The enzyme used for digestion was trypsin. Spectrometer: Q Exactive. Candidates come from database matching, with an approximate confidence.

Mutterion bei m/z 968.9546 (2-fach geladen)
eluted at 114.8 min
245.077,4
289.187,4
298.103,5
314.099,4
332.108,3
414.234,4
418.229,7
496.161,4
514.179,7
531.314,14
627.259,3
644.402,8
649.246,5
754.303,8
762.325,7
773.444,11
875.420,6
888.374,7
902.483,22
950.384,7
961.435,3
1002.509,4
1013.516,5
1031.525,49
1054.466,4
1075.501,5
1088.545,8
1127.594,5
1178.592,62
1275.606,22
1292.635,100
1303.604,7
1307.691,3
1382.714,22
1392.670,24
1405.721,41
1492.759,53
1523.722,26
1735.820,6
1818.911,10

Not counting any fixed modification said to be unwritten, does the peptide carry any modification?
Yes, this peptide carries deamidation on Q11.

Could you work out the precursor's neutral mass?
The m/z less the proton mass (1.00728), all multiplied by 2, is 1935.895 Da.

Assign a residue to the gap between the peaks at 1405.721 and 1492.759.
The residue mass of serine (S) is 87.032, which matches the gap of 87.038.

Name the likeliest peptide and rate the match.
EADESLNFEEQ[Deamidated]ILEAAK (near certain)

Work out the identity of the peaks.
289.187 (y3) | 418.229 (y4) | 531.314 (y5) | 644.402 (y6) | 773.444 (y7) | 902.483 (y8) | 1031.525 (y9) | 1178.592 (y10) | 1292.635 (y11) | 1405.721 (y12) | 1492.759 (y13) | 1013.516 (y9-H2O) | 1275.606 (y11-NH3) | 298.103 (b3-H2O) | 514.179 (b5-H2O) | 627.259 (b6-H2O) | 888.374 (b8-H2O) | 245.077 (internal-DE) | 314.099 (internal-DES-H2O) | 332.108 (internal-DES)

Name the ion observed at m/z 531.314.
Peak at m/z 531.314, assigned y5: the last 5 residues (LEAAK), charge 1+.

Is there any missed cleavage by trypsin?
The peptide contains none.

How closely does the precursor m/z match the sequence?
m/z calculated: 968.9547. Resulting error: -0.1 ppm.

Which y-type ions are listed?
y3, y4, y5, y6, y7, y8, y9, y10, y11, y12 and y13.